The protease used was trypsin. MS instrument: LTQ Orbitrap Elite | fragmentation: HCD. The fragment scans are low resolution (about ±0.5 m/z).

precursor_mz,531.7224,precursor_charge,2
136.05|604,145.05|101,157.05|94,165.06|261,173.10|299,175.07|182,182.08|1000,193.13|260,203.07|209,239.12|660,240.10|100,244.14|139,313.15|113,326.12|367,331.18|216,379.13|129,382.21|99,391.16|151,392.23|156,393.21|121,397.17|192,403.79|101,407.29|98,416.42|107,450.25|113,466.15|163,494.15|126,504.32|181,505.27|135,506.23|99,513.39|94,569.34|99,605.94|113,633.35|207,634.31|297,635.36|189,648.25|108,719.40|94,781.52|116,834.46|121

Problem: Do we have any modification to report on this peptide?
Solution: None to report.

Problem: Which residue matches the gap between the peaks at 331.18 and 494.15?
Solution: Subtraction gives 162.97, which matches the residue mass of tyrosine (Y) (163.06).

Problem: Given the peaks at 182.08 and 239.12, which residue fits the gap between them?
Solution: A difference of 57.04 is observed; it matches glycine (G), residue mass 57.02.

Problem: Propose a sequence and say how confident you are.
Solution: SDAGYTAASGY, 0.99

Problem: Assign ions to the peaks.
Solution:
Y immonium	136.05
a2	175.07
y1	182.08
b2	203.07
y2	239.12
b4-H2O	313.15
y3	326.12
b4	331.18
y4-H2O	379.13
y4	397.17
y5-H2O	450.25
a5	466.15
b5	494.15
y6	569.34
b7-H2O	648.25
b8-H2O	719.40

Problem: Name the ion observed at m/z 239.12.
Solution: The peak at m/z 239.12 is assigned to y2, which represents the last 2 residues (GY), charge 1+.